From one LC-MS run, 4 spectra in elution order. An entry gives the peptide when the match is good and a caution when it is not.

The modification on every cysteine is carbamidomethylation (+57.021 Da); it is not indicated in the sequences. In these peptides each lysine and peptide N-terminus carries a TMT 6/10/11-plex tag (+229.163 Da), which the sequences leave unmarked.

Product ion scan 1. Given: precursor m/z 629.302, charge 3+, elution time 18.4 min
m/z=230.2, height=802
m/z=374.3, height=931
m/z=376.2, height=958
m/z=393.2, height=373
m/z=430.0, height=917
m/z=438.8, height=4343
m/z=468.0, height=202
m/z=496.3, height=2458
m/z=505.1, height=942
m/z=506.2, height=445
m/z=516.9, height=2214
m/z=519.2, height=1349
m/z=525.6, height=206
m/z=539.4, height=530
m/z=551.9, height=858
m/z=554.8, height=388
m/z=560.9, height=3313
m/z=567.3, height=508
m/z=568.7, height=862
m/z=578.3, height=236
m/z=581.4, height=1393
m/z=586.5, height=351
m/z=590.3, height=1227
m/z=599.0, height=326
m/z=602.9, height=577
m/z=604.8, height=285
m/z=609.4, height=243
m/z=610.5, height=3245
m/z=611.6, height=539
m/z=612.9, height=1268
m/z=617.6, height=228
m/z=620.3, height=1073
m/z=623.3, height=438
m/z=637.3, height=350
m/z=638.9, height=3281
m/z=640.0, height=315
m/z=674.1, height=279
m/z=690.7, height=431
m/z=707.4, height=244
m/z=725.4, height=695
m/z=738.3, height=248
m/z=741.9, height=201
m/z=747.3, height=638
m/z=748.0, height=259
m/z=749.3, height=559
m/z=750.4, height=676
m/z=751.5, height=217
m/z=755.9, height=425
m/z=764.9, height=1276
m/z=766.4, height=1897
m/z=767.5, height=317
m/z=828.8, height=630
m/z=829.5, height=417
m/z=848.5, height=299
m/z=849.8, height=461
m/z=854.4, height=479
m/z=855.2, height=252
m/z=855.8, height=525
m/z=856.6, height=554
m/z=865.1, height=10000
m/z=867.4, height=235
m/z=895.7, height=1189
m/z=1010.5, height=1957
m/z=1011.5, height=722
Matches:
1. YLMEEDEDAYK + a sodium ion in place of a proton (+21.982 Da) (site open) 90%
Measured neutral mass: 1884.884 Da
Fragment ions:
m/z=230.2, height=802, id=unknown
m/z=374.3, height=931, id=y4++
m/z=376.2, height=958, id=y1+
m/z=393.2, height=373, id=b1+
m/z=430.0, height=917, id=unknown
m/z=438.8, height=4343, id=y5++
m/z=468.0, height=202, id=unknown
m/z=496.3, height=2458, id=y6++
m/z=505.1, height=942, id=unknown
m/z=506.2, height=445, id=unknown
m/z=516.9, height=2214, id=unknown
m/z=519.2, height=1349, id=unknown
m/z=525.6, height=206, id=unknown
m/z=539.4, height=530, id=y2+
m/z=551.9, height=858, id=y7-H2O++
m/z=554.8, height=388, id=unknown
m/z=560.9, height=3313, id=y7++
m/z=567.3, height=508, id=unknown
m/z=568.7, height=862, id=unknown
m/z=578.3, height=236, id=unknown
m/z=581.4, height=1393, id=unknown
m/z=586.5, height=351, id=unknown
m/z=590.3, height=1227, id=unknown
m/z=599.0, height=326, id=unknown
m/z=602.9, height=577, id=unknown
m/z=604.8, height=285, id=unknown
m/z=609.4, height=243, id=a3+
m/z=610.5, height=3245, id=y3+
m/z=611.6, height=539, id=y3+ M+1
m/z=612.9, height=1268, id=unknown
m/z=617.6, height=228, id=unknown
m/z=620.3, height=1073, id=unknown
m/z=623.3, height=438, id=unknown
m/z=637.3, height=350, id=b3+
m/z=638.9, height=3281, id=b8++
m/z=640.0, height=315, id=unknown
m/z=674.1, height=279, id=unknown
m/z=690.7, height=431, id=unknown
m/z=707.4, height=244, id=unknown
m/z=725.4, height=695, id=unknown
m/z=738.3, height=248, id=unknown
m/z=741.9, height=201, id=unknown
m/z=747.3, height=638, id=unknown
m/z=748.0, height=259, id=unknown
m/z=749.3, height=559, id=unknown
m/z=750.4, height=676, id=unknown
m/z=751.5, height=217, id=unknown
m/z=755.9, height=425, id=b10++
m/z=764.9, height=1276, id=unknown
m/z=766.4, height=1897, id=b4+
m/z=767.5, height=317, id=b4+ M+1
m/z=828.8, height=630, id=unknown
m/z=829.5, height=417, id=unknown
m/z=848.5, height=299, id=unknown
m/z=849.8, height=461, id=unknown
m/z=854.4, height=479, id=unknown
m/z=855.2, height=252, id=unknown
m/z=855.8, height=525, id=unknown
m/z=856.6, height=554, id=unknown
m/z=865.1, height=10000, id=unknown
m/z=867.4, height=235, id=unknown
m/z=895.7, height=1189, id=b5+
m/z=1010.5, height=1957, id=b6+
m/z=1011.5, height=722, id=b6+ M+1

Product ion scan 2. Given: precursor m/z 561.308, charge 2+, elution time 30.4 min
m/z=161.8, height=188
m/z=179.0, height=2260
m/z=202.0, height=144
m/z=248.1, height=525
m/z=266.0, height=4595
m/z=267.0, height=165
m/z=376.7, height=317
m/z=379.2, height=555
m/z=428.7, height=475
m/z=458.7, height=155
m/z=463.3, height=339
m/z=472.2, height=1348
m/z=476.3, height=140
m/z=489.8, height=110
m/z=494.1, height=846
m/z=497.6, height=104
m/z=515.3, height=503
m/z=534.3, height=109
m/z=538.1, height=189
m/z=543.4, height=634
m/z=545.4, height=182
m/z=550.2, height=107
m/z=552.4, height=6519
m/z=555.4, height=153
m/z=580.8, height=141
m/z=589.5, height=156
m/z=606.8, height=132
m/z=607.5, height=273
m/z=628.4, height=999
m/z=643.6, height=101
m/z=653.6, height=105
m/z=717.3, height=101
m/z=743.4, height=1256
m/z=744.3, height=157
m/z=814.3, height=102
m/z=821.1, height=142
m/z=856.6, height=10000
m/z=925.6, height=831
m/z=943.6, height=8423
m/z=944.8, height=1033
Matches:
1. ATILDLSC 99%
Intensity explained: 87%
Backbone bonds with an ion: 5 of 7
Measured neutral mass: 1120.601 Da
Specificity: one end was not made by the enzyme
Fragment ions:
m/z=161.8, height=188, id=unknown
m/z=179.0, height=2260, id=y1+
m/z=202.0, height=144, id=unknown
m/z=248.1, height=525, id=y2-H2O+
m/z=266.0, height=4595, id=y2+
m/z=267.0, height=165, id=unknown
m/z=376.7, height=317, id=unknown
m/z=379.2, height=555, id=y3+
m/z=428.7, height=475, id=unknown
m/z=458.7, height=155, id=unknown
m/z=463.3, height=339, id=unknown
m/z=472.2, height=1348, id=unknown
m/z=476.3, height=140, id=unknown
m/z=489.8, height=110, id=unknown
m/z=494.1, height=846, id=y4+
m/z=497.6, height=104, id=unknown
m/z=515.3, height=503, id=b3+
m/z=534.3, height=109, id=unknown
m/z=538.1, height=189, id=unknown
m/z=543.4, height=634, id=unknown
m/z=545.4, height=182, id=unknown
m/z=550.2, height=107, id=unknown
m/z=552.4, height=6519, id=p-H2O++
m/z=555.4, height=153, id=unknown
m/z=580.8, height=141, id=unknown
m/z=589.5, height=156, id=unknown
m/z=606.8, height=132, id=unknown
m/z=607.5, height=273, id=y5+
m/z=628.4, height=999, id=b4+
m/z=643.6, height=101, id=unknown
m/z=653.6, height=105, id=unknown
m/z=717.3, height=101, id=unknown
m/z=743.4, height=1256, id=b5+
m/z=744.3, height=157, id=b5+ M+1
m/z=814.3, height=102, id=unknown
m/z=821.1, height=142, id=unknown
m/z=856.6, height=10000, id=b6+
m/z=925.6, height=831, id=b7-H2O+
m/z=943.6, height=8423, id=b7+
m/z=944.8, height=1033, id=b7+ M+1

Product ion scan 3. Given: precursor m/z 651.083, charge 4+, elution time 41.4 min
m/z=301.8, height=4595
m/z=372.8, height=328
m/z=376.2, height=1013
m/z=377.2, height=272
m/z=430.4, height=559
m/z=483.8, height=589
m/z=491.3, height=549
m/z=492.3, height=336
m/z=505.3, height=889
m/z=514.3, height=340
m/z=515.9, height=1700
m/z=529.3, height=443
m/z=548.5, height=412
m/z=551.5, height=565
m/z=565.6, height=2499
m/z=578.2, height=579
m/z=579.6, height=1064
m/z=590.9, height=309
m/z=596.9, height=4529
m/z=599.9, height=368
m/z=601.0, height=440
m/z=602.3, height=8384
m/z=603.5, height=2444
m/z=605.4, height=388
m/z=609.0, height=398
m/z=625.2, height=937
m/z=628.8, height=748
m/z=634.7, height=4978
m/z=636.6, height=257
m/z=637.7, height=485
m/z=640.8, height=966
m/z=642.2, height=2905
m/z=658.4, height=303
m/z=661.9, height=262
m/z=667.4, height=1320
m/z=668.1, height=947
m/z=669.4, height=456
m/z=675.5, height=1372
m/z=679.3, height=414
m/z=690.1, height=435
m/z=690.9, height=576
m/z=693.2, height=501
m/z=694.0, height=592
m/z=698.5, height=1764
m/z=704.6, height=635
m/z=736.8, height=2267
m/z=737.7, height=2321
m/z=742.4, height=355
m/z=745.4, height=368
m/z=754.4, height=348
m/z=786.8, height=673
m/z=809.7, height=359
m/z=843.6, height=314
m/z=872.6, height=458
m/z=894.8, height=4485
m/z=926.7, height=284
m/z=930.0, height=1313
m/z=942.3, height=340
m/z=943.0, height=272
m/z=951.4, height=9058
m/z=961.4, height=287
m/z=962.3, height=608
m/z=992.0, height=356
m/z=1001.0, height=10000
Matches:
1. FHMVDGNVSGEFTDLVPEK, carrying a sodium ion in place of a proton (+21.982 Da) at an undetermined site 90%
Measured neutral mass: 2600.303 Da
Fragment ions:
m/z=301.8, height=4595, id=y3++
m/z=372.8, height=328, id=unknown
m/z=376.2, height=1013, id=y1+
m/z=377.2, height=272, id=unknown
m/z=430.4, height=559, id=unknown
m/z=483.8, height=589, id=unknown
m/z=491.3, height=549, id=unknown
m/z=492.3, height=336, id=unknown
m/z=505.3, height=889, id=y2+
m/z=514.3, height=340, id=b2+
m/z=515.9, height=1700, id=b7++
m/z=529.3, height=443, id=unknown
m/z=548.5, height=412, id=unknown
m/z=551.5, height=565, id=unknown
m/z=565.6, height=2499, id=b8++
m/z=578.2, height=579, id=unknown
m/z=579.6, height=1064, id=unknown
m/z=590.9, height=309, id=unknown
m/z=596.9, height=4529, id=unknown
m/z=599.9, height=368, id=unknown
m/z=601.0, height=440, id=unknown
m/z=602.3, height=8384, id=y3+
m/z=603.5, height=2444, id=y3+ M+1
m/z=605.4, height=388, id=unknown
m/z=609.0, height=398, id=unknown
m/z=625.2, height=937, id=unknown
m/z=628.8, height=748, id=unknown
m/z=634.7, height=4978, id=unknown
m/z=636.6, height=257, id=unknown
m/z=637.7, height=485, id=unknown
m/z=640.8, height=966, id=unknown
m/z=642.2, height=2905, id=unknown
m/z=658.4, height=303, id=unknown
m/z=661.9, height=262, id=unknown
m/z=667.4, height=1320, id=unknown
m/z=668.1, height=947, id=unknown
m/z=669.4, height=456, id=unknown
m/z=675.5, height=1372, id=unknown
m/z=679.3, height=414, id=unknown
m/z=690.1, height=435, id=unknown
m/z=690.9, height=576, id=unknown
m/z=693.2, height=501, id=unknown
m/z=694.0, height=592, id=unknown
m/z=698.5, height=1764, id=unknown
m/z=704.6, height=635, id=unknown
m/z=736.8, height=2267, id=y11++
m/z=737.7, height=2321, id=unknown
m/z=742.4, height=355, id=unknown
m/z=745.4, height=368, id=unknown
m/z=754.4, height=348, id=unknown
m/z=786.8, height=673, id=unknown
m/z=809.7, height=359, id=unknown
m/z=843.6, height=314, id=y13++
m/z=872.6, height=458, id=unknown
m/z=894.8, height=4485, id=b14++
m/z=926.7, height=284, id=unknown
m/z=930.0, height=1313, id=unknown
m/z=942.3, height=340, id=unknown
m/z=943.0, height=272, id=unknown
m/z=951.4, height=9058, id=y6+
m/z=961.4, height=287, id=unknown
m/z=962.3, height=608, id=unknown
m/z=992.0, height=356, id=unknown
m/z=1001.0, height=10000, id=unknown

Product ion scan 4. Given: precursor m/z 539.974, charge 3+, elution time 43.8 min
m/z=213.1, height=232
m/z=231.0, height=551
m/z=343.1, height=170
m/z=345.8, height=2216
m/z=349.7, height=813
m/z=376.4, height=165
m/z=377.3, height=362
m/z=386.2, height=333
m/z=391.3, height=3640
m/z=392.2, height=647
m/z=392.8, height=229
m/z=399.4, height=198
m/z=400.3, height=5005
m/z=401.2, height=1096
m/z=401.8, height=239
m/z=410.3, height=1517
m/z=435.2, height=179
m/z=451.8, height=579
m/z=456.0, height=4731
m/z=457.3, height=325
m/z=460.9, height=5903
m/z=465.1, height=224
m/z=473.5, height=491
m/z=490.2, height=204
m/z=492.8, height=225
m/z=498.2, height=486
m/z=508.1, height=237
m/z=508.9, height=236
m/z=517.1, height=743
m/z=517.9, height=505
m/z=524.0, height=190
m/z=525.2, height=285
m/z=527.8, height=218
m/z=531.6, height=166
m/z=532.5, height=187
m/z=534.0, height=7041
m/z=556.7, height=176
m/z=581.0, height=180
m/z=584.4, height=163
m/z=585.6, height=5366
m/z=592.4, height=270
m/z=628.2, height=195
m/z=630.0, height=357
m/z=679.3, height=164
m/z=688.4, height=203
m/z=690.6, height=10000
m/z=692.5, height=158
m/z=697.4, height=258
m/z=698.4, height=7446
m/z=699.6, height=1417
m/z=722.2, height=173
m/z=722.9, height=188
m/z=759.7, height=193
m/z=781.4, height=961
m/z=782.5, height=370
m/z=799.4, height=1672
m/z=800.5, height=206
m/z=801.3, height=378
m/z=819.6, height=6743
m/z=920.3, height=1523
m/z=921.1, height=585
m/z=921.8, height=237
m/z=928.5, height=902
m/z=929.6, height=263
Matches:
1. LLEITEGS[Dehydrated]EFLR 80%
2. LLEITEGSE[Dehydrated]FLR 10%
These differ only in where the modification sits.
Measured neutral mass: 1616.900 Da
Fragment ions under the best match:
m/z=213.1, height=232, id=unknown
m/z=231.0, height=551, id=unknown
m/z=343.1, height=170, id=unknown
m/z=345.8, height=2216, id=y6++
m/z=349.7, height=813, id=b4++
m/z=376.4, height=165, id=unknown
m/z=377.3, height=362, id=unknown
m/z=386.2, height=333, id=unknown
m/z=391.3, height=3640, id=unknown
m/z=392.2, height=647, id=unknown
m/z=392.8, height=229, id=unknown
m/z=399.4, height=198, id=unknown
m/z=400.3, height=5005, id=b5++
m/z=401.2, height=1096, id=unknown
m/z=401.8, height=239, id=unknown
m/z=410.3, height=1517, id=y7++
m/z=435.2, height=179, id=unknown
m/z=451.8, height=579, id=unknown
m/z=456.0, height=4731, id=b6-H2O++
m/z=457.3, height=325, id=unknown
m/z=460.9, height=5903, id=y8++
m/z=465.1, height=224, id=unknown
m/z=473.5, height=491, id=unknown
m/z=490.2, height=204, id=unknown
m/z=492.8, height=225, id=unknown
m/z=498.2, height=486, id=unknown
m/z=508.1, height=237, id=unknown
m/z=508.9, height=236, id=unknown
m/z=517.1, height=743, id=unknown
m/z=517.9, height=505, id=unknown
m/z=524.0, height=190, id=unknown
m/z=525.2, height=285, id=unknown
m/z=527.8, height=218, id=b8++
m/z=531.6, height=166, id=unknown
m/z=532.5, height=187, id=unknown
m/z=534.0, height=7041, id=p-H2O+++
m/z=556.7, height=176, id=unknown
m/z=581.0, height=180, id=unknown
m/z=584.4, height=163, id=unknown
m/z=585.6, height=5366, id=b3+
m/z=592.4, height=270, id=b9++
m/z=628.2, height=195, id=unknown
m/z=630.0, height=357, id=unknown
m/z=679.3, height=164, id=unknown
m/z=688.4, height=203, id=unknown
m/z=690.6, height=10000, id=y6+
m/z=692.5, height=158, id=unknown
m/z=697.4, height=258, id=unknown
m/z=698.4, height=7446, id=b4+
m/z=699.6, height=1417, id=b4+ M+1
m/z=722.2, height=173, id=unknown
m/z=722.9, height=188, id=unknown
m/z=759.7, height=193, id=unknown
m/z=781.4, height=961, id=b5-H2O+
m/z=782.5, height=370, id=b5-H2O+ M+1
m/z=799.4, height=1672, id=b5+
m/z=800.5, height=206, id=b5+ M+1
m/z=801.3, height=378, id=unknown
m/z=819.6, height=6743, id=y7+
m/z=920.3, height=1523, id=y8+
m/z=921.1, height=585, id=y8+ M+1
m/z=921.8, height=237, id=unknown
m/z=928.5, height=902, id=b6+
m/z=929.6, height=263, id=b6+ M+1

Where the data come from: The sample comes from Homo sapiens. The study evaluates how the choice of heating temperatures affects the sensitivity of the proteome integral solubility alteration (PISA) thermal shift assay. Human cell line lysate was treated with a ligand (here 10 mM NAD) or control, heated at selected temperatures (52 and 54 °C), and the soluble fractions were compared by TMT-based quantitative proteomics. Sample details: material: cell line lysate. The proteins were cleaved with trypsin. Fragment spectra were generated by CID and measured on Orbitrap Fusion. Fragment tolerance: 0.5 m/z.